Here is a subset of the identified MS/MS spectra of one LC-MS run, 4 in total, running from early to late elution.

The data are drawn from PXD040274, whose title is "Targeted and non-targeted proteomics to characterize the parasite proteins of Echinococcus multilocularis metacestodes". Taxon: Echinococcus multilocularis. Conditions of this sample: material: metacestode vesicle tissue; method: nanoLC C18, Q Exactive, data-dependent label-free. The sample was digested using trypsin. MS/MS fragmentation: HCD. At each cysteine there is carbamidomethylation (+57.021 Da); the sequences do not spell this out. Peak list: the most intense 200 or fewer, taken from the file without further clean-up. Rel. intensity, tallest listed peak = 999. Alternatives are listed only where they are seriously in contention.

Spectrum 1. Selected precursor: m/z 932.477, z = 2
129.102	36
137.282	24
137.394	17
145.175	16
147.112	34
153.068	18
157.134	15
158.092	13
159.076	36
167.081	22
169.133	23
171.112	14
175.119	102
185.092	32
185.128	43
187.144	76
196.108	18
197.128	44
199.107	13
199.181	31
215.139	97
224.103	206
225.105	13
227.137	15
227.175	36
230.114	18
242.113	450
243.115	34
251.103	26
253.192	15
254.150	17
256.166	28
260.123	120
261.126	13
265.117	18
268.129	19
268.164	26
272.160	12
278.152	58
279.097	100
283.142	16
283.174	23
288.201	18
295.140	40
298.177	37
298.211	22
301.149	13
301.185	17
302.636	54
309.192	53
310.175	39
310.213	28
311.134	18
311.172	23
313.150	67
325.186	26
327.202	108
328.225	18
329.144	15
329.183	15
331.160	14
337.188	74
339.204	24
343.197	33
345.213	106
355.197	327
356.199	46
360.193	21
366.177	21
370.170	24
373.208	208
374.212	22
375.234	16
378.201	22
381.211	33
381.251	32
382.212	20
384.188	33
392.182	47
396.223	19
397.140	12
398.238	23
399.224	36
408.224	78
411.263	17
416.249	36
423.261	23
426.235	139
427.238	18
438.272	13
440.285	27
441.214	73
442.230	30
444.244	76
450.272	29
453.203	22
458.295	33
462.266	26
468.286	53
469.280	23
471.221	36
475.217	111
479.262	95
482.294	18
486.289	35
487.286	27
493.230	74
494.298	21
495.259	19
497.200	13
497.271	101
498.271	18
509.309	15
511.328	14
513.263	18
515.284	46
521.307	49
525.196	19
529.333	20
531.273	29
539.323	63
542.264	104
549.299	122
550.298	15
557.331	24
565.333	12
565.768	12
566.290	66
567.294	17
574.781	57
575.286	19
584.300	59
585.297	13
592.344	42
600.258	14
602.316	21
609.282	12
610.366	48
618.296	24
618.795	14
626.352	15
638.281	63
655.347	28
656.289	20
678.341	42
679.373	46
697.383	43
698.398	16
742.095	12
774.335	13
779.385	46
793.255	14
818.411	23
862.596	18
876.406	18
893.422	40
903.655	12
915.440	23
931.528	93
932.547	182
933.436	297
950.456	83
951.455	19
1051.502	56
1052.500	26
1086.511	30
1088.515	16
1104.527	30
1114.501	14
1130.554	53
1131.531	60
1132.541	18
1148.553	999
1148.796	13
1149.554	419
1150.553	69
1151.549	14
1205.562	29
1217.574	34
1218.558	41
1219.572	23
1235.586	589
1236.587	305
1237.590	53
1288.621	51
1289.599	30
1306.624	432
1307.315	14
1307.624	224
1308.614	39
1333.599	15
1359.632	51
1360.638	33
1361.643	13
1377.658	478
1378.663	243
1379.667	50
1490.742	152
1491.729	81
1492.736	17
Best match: GTTIIAASPTGNTESSSLR picked at isotope +1 - 99%
Assigned peaks: 1148.553 = y11, 1235.586 = y12, 1377.658 = y14, 242.113 = b3-H2O, 1306.624 = y13, 1149.554 = y11 iso1, 355.197 = b4-H2O, 1236.587 = y12 iso1, 1378.663 = y14 iso1, 1307.624 = y13 iso1, 373.208 = b4, 1490.742 = y15, 549.299 = y5, 260.123 = b3, 345.213 = a4, 175.119 = y1, 215.139 = int TI, 950.456 = y9, 187.144 = int TI-CO, 1150.553 = y11 iso2, 539.323 = b6-H2O, 1131.531 = y11-NH3, 574.781 = y11²⁺, 1051.502 = y10, 1237.590 = y12 iso2, 468.286 = b5-H2O, 1288.621 = y13-H2O, 1379.667 = y14 iso2, 356.199 = b4-H2O iso1, 779.385 = y7, 197.128 = int TI-H2O, 697.383 = b8-H2O, 185.128 = int IA, 678.341 = y6, 1218.558 = y12-NH3, 227.175 = int II, 471.221 = int PTGNT, 159.076 = b2, 486.289 = b5, 243.115 = b3-H2O iso1, 1217.574 = y12-H2O, 458.295 = a5, 343.197 = int IAAS, 185.092 = int SP, 199.181 = int II-CO, 1289.599 = y13-NH3, 256.166 = int IAA, 310.213 = int TII-H2O, 1052.500 = y10 iso1, 462.266 = y4, 370.170 = int PTGN, 618.296 = y12²⁺, 557.331 = b6, 1219.572 = y12-NH3 iso1, 298.211 = int IIA, 374.212 = b4 iso1, 167.081 = int SP-H2O, 529.333 = a6, 951.455 = y9 iso1, 575.286 = y11²⁺ iso1, 288.201 = y2, 876.406 = y8-NH3, 1132.541 = y11-NH3 iso1, 328.225 = int TII, 230.114 = int AAS, 375.234 = y3, 157.134 = int IA-CO, 550.298 = y5 iso1, 618.795 = y12²⁺ iso1, 600.258 = int PTGNTE, 1151.549 = y11 iso3, 171.112 = int PT-CO, 199.107 = int PT, 261.126 = b3 iso1, 158.092 = y1-NH3

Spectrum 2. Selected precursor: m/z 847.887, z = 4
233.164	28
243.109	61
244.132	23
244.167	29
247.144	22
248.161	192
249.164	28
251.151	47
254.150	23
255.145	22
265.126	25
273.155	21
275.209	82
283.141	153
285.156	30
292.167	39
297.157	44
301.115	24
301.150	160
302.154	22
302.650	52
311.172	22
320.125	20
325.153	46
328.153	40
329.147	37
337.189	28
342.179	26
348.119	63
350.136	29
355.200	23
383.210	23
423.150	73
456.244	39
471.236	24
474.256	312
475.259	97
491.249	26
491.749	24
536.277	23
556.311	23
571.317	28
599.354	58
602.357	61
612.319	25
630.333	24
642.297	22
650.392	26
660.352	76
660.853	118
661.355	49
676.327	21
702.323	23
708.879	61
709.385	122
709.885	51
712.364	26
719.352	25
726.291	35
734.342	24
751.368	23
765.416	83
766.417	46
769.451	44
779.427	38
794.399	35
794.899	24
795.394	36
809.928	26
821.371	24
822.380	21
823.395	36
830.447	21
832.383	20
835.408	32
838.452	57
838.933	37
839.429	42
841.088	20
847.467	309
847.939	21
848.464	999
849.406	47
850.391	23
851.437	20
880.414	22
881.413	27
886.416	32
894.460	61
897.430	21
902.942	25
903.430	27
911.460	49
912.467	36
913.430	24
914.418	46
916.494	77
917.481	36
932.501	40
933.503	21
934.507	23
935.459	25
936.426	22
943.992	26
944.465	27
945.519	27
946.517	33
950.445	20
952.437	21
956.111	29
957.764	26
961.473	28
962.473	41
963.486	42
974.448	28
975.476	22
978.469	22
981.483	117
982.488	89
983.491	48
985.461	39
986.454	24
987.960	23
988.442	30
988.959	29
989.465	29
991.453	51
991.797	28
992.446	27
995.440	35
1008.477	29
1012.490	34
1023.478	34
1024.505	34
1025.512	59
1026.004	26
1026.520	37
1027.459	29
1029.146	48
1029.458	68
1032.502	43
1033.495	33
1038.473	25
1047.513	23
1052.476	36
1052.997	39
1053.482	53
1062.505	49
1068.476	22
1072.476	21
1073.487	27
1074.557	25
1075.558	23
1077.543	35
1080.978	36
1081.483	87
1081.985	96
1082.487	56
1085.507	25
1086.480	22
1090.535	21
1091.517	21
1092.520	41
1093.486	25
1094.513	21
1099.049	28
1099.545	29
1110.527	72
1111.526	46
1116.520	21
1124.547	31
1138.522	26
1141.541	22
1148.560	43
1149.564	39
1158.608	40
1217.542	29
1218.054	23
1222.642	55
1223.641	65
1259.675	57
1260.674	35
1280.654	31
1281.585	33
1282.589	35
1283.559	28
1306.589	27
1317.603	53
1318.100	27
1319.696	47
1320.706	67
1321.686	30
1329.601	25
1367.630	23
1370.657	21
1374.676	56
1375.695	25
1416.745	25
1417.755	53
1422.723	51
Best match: DSYGVCAMHQSQSMEGPVYTEIHELFDKK picked at isotope +2 - 90%
Assigned peaks: 275.209 = y2, 916.494 = y7, 423.150 = b4, 1110.527 = y19-H2O²⁺, 348.119 = b3-H2O, 894.460 = y15-NH3²⁺, 838.452 = y14²⁺, 1259.675 = y10, 1317.603 = y22²⁺, 1422.723 = y11, 1158.608 = y9, 779.427 = y6, 1260.674 = y10 iso1, 726.291 = b13²⁺, 1318.100 = y22²⁺ iso1, 650.392 = y5, 809.928 = y13²⁺, 630.333 = y10²⁺

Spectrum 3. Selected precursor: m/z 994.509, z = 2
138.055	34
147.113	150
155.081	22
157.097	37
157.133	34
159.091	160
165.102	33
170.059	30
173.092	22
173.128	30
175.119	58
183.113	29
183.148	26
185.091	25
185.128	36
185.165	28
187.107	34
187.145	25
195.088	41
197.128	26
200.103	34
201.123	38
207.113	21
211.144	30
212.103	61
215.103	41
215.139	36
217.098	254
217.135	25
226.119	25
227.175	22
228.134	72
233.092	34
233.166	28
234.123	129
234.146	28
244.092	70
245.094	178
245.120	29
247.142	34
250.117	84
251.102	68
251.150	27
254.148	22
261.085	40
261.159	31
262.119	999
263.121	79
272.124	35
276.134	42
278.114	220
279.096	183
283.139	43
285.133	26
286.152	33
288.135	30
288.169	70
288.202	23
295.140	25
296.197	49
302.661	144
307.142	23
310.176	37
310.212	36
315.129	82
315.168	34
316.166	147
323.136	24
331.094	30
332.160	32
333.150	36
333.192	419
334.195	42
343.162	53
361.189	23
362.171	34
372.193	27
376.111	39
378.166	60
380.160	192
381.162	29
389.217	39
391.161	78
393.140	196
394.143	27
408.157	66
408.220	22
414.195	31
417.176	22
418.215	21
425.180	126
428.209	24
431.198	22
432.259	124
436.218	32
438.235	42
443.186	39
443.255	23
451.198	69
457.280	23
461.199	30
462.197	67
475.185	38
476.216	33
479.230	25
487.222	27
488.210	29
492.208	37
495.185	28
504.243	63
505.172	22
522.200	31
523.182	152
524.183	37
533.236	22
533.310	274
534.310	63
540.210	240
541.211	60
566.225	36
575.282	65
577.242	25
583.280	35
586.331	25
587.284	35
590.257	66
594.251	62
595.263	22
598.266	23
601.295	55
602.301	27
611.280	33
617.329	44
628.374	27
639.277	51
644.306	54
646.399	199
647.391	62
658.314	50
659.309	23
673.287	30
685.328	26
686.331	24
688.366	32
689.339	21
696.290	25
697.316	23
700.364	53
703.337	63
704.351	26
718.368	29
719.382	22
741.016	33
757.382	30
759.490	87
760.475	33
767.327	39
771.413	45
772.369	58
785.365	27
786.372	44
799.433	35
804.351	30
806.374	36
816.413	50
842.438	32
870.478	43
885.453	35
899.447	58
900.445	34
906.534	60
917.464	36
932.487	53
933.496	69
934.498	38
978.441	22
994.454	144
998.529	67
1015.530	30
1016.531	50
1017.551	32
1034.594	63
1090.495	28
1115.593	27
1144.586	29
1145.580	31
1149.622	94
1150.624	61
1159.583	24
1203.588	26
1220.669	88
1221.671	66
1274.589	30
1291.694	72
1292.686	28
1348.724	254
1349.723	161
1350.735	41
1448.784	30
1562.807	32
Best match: FNYDVGAADQFILTVWK picked at isotope +1 - 90%
Assigned peaks: 262.119 = b2, 333.192 = y2, 533.310 = y4, 1348.724 = y12, 540.210 = b4, 278.114 = int NY, 646.399 = y5, 393.140 = int NYD, 279.096 = int YD, 245.094 = b2-NH3, 1349.723 = y12 iso1, 159.091 = imm(W), 523.182 = b4-NH3, 147.113 = y1, 316.166 = y2-NH3, 234.123 = a2, 425.180 = b3, 432.259 = y3, 1149.622 = y9, 1220.669 = y10, 759.490 = y6, 250.117 = int NY-CO, 315.129 = int ADQ, 263.121 = b2 iso1, 391.161 = int DQF, 1291.694 = y11, 228.134 = int VGA, 244.092 = int DQ, 251.102 = int YD-CO, 462.197 = int ADQF, 408.157 = b3-NH3, 1221.671 = y10 iso1, 504.243 = int DQFI, 1034.594 = y8, 534.310 = y4 iso1, 1150.624 = y9 iso1, 541.211 = b4 iso1, 906.534 = y7, 378.166 = int YDV, 343.162 = int DVGA, 639.277 = b5, 276.134 = int QF, 334.195 = y2 iso1, 1350.735 = y12 iso2, 215.103 = int DV, 767.327 = b7, 389.217 = int QFI, 201.123 = int TV, 524.183 = b4-NH3 iso1, 157.097 = int VG, 492.208 = int NYDV, 215.139 = int LT, 272.124 = int DVG, 200.103 = int GAA, 187.107 = int DV-CO, 611.280 = a5, 1562.807 = y14, 522.200 = b4-H2O, 261.159 = int FI, 173.128 = int TV-CO, 183.113 = int TV-H2O, 233.166 = int FI-CO, 628.374 = y5-H2O, 394.143 = int NYD iso1, 197.128 = int LT-H2O, 696.290 = b6, 187.145 = int LT-CO, 227.175 = int IL

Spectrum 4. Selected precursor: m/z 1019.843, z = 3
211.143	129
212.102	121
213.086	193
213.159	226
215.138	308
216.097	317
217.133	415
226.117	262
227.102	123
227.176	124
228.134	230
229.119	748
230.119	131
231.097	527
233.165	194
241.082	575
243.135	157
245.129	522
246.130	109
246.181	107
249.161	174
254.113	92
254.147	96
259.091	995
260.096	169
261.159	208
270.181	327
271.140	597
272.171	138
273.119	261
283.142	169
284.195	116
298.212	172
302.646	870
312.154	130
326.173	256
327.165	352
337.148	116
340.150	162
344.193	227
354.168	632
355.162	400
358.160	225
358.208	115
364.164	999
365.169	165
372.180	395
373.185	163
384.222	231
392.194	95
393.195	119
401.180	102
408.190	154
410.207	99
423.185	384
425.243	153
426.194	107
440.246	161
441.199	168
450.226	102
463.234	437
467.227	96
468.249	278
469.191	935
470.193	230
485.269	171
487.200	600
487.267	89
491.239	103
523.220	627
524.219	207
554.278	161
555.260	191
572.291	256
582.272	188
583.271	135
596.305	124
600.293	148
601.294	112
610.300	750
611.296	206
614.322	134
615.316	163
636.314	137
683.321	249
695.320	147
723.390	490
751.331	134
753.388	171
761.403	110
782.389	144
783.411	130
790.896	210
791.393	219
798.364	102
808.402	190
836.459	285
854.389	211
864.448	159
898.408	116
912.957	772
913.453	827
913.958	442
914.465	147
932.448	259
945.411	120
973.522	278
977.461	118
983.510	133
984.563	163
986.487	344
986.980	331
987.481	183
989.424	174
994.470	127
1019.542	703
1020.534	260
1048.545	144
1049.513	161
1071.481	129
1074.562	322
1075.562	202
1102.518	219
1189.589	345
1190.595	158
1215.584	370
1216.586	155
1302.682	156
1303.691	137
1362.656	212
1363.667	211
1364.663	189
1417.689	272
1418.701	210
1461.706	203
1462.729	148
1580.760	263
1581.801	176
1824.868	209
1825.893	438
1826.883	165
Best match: EELDITNGVLFPFYDIDTHLIFVCGK picked at isotope +2 - 95%
Assigned peaks: 364.164 = y3, 259.091 = b2, 469.191 = b4-H2O, 913.453 = y15²⁺ iso1, 912.957 = y15²⁺, 610.300 = y5, 229.119 = int LD, 354.168 = b3-H2O, 523.220 = int PFYD, 487.200 = b4, 271.140 = int NGV, 241.082 = b2-H2O, 231.097 = a2, 245.129 = int FP, 723.390 = y6, 913.958 = y15²⁺ iso2, 463.234 = y4, 217.133 = int FP-CO, 372.180 = b3, 1189.589 = y10, 986.487 = y16²⁺, 986.980 = y16²⁺ iso1, 270.181 = int GVL, 1074.562 = y9, 216.097 = int TN, 215.138 = int IT, 836.459 = y7, 973.522 = y8, 1417.689 = y12, 1580.760 = y13, 273.119 = int TNG, 572.291 = a5, 683.321 = b6-H2O, 384.222 = int NGVL, 470.193 = b4-H2O iso1, 213.159 = int VL, 358.160 = int ELD, 791.393 = y13²⁺ iso1, 854.389 = b8-H2O, 790.896 = y13²⁺, 1418.701 = y12 iso1, 1824.868 = y15, 261.159 = int LF, 524.219 = int PFYD iso1, 1075.562 = y9 iso1, 233.165 = int LF-CO, 555.260 = int FPFY, 582.272 = b5-H2O, 987.481 = y16²⁺ iso2, 260.096 = b2 iso1, 365.169 = y3 iso1, 373.185 = b3 iso1, 340.150 = int ELD-H2O, 1190.595 = y10 iso1, 243.135 = int EL, 1302.682 = y11, 408.190 = int PFY, 600.293 = b5, 914.465 = y15²⁺ iso3, 782.389 = y13-NH3²⁺, 1303.691 = y11 iso1, 583.271 = b5-H2O iso1, 751.331 = int PFYDID, 227.176 = int LI, 977.461 = y16-H2O²⁺, 358.208 = int LFP, 601.294 = b5 iso1, 798.364 = b7-NH3, 392.194 = int FPF, 487.267 = y8²⁺